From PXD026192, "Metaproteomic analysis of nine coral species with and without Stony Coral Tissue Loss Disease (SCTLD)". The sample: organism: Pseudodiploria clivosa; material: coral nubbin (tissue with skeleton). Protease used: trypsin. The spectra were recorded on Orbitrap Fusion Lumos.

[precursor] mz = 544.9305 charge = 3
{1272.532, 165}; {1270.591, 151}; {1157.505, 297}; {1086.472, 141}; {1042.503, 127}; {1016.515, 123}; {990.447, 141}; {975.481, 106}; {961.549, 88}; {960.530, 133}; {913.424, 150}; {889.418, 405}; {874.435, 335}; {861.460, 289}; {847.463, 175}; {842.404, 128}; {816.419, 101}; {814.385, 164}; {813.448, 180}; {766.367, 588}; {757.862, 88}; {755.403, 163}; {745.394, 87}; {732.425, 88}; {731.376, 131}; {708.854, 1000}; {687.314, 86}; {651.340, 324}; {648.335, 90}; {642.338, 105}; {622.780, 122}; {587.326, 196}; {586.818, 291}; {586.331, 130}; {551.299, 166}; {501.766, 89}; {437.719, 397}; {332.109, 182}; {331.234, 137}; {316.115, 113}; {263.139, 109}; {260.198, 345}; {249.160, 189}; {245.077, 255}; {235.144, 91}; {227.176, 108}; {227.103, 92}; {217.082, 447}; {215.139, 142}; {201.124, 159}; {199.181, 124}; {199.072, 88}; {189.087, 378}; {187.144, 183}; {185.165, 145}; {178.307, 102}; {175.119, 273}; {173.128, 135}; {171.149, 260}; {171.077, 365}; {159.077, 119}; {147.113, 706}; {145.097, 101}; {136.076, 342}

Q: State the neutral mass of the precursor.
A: 1631.770 Da, found by subtracting 1.00728 from the m/z and multiplying the difference by 3.

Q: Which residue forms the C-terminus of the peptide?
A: Lysine, K.

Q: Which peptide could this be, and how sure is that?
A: TDDEAVQREEEAIK (confidence 99%)

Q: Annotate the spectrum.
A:
ion	m/z
y1	147.113
a2	189.087
b2-H2O	199.072
b2	217.082
y2	260.198
int(DEA)	316.115
y3	331.234
b3	332.109
y8++	501.766
y9++	551.299
y10++	586.818
y11-H2O++	642.338
y11++	651.340
y12++	708.854
y13++	766.367